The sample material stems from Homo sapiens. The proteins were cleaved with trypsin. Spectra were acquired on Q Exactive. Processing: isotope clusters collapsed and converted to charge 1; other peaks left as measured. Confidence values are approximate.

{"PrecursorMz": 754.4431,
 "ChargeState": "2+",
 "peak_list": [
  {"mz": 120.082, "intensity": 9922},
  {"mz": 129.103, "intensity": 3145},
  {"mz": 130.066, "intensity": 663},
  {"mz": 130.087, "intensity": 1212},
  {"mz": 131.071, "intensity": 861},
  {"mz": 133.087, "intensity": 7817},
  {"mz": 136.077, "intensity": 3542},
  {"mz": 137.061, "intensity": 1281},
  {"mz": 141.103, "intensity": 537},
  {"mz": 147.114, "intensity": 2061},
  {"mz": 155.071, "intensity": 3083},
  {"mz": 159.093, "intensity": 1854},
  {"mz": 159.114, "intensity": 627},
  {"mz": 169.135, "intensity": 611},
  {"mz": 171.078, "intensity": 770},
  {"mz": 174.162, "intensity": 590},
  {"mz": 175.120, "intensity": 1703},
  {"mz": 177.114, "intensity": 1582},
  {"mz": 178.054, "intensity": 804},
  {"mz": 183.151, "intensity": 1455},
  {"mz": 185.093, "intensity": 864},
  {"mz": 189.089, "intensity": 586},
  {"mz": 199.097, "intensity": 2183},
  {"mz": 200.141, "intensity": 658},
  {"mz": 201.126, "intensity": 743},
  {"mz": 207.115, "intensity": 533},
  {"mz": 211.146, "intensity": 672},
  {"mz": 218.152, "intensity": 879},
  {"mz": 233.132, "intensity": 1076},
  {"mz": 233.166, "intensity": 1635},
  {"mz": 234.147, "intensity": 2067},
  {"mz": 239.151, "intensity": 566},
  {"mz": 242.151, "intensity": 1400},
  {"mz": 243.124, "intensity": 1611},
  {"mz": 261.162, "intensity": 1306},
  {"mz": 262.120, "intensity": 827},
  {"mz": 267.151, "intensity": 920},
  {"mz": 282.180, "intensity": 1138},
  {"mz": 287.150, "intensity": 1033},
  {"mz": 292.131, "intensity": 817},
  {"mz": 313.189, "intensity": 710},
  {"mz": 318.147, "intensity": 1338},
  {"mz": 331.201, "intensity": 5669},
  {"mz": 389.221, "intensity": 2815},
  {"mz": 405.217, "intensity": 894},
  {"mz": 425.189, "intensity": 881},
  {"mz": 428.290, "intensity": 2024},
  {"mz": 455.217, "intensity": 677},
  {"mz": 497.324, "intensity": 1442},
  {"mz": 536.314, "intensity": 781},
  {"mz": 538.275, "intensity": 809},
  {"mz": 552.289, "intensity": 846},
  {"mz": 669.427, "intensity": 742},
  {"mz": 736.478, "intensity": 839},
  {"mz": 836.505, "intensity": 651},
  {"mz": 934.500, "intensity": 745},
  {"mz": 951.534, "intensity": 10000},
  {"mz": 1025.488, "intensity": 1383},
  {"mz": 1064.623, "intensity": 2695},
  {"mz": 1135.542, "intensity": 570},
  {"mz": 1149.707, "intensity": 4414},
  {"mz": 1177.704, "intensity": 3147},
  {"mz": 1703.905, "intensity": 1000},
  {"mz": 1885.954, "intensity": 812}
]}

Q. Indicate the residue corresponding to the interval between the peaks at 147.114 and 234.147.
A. Between the peaks lies a gap of 87.033, matching serine (S), for which the residue mass is 87.032.

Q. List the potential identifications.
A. {"RIQVPIEDILPSK": "very strong"}

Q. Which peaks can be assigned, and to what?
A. 129.103 (y1-H2O); 130.087 (y1-NH3); 147.114 (y1); 234.147 (y2); 313.189 (y3-H2O); 331.201 (y3); 455.217 (int(PIED)); 497.324 (b4); 836.505 (b7); 934.500 (b8-NH3); 951.534 (b8); 1064.623 (b9); 1149.707 (a10); 1177.704 (b10)

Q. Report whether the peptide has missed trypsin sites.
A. Count: 1. Location: after R1.